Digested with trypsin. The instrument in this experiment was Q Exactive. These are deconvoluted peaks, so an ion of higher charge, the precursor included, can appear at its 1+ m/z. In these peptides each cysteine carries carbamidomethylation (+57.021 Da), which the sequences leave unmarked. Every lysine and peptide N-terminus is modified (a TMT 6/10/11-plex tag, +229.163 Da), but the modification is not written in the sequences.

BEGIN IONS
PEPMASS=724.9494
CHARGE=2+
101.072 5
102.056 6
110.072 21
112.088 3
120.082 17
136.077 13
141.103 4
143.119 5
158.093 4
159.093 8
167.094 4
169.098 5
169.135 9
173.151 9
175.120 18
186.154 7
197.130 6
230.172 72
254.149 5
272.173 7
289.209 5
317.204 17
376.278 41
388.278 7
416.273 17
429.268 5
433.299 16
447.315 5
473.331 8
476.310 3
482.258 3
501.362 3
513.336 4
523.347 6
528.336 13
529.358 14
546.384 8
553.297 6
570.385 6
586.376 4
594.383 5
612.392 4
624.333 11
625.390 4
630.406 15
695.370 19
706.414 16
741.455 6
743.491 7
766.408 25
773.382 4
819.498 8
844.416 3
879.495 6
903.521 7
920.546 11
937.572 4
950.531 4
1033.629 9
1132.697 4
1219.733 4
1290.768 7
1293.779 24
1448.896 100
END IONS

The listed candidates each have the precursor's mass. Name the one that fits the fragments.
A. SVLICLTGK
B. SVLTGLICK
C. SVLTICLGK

The peptide is SVLTICLGK (C).

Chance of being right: 99%
Peaks accounted for: 376.278 is y1, 433.299 is y2, 546.384 is y3, 706.414 is y4, 819.498 is y5, 920.546 is y6, 1033.629 is y7, 1132.697 is y8, 317.204 is b1, 416.273 is b2, 529.358 is b3, 630.406 is b4, 743.491 is b5, 903.521 is b6, 612.392 is b4-H2O, 289.209 is a1, 388.278 is a2, 501.362 is a3, 1448.896 is p, 230.172 is tag ion